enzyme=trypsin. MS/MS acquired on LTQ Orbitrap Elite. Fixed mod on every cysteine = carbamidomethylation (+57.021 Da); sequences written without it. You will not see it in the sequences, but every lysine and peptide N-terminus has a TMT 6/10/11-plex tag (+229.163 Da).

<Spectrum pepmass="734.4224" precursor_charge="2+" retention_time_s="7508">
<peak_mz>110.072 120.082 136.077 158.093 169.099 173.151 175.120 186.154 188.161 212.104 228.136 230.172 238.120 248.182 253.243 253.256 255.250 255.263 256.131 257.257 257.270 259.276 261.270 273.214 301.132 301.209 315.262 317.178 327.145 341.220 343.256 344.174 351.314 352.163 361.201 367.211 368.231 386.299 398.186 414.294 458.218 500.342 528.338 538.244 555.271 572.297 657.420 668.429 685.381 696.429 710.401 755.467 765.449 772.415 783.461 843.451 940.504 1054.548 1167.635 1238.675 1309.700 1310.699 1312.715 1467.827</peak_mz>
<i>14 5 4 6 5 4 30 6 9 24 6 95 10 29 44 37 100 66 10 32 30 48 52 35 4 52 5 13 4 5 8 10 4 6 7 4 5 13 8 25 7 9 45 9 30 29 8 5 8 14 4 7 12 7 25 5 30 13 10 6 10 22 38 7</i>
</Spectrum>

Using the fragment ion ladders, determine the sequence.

For the precursor at m/z 734.4224 in charge state 2+, the neutral mass is 1466.830 Da.

y series, read from the C-terminus, starting from water plus a proton (19.018):
y1 175.120: +156.102 = R
y2 361.201: +186.081 = W
y4 572.297: +211.096 = a gap that fits N + P (order open)
y5 685.381: +113.084 = L/I
y6 772.415: +87.034 = S
y7 843.451: +71.036 = A
y8 940.504: +97.053 = P
y9 1054.548: +114.044 = N
y10 1167.635: +113.087 = L/I
Beyond the last y ion, up to the whole peptide (MH+): 300.20 = A with the terminal +229.16

Stepping through the b ions from the N-terminus, beginning from a proton (1.007):
b1 301.209: +300.202 = A with the terminal +229.16
b2 414.294: +113.085 = L/I
b3 528.338: +114.044 = N
b5 696.429: +168.091 = a gap that fits A + P (order open)
b6 783.461: +87.032 = S

These steps get as far as ALNPASL{211.096}WR, leaving the gaps open. I and L are not distinguished.

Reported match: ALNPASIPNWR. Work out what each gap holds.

211.096: PN, 211.096 by calculation
Total: 1466.820 Da calculated, 1466.830 Da from the precursor.

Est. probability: 0.99
Identified fragments: 158.093 (y1-NH3), 175.120 (y1), 230.172 (whole tag), 238.120 (PAS-H2O internal), 256.131 (PAS internal), 273.214 (a1), 301.209 (b1), 344.174 (y2-NH3), 361.201 (y2), 386.299 (a2), 398.186 (PNW internal), 414.294 (b2), 458.218 (y3-NH3), 500.342 (a3), 528.338 (b3), 555.271 (y4-NH3), 572.297 (y4), 668.429 (a5), 685.381 (y5), 696.429 (b5), 755.467 (a6), 765.449 (b6-H2O), 772.415 (y6), 783.461 (b6), 843.451 (y7), 940.504 (y8), 1054.548 (y9), 1167.635 (y10), 1467.827 (precursor)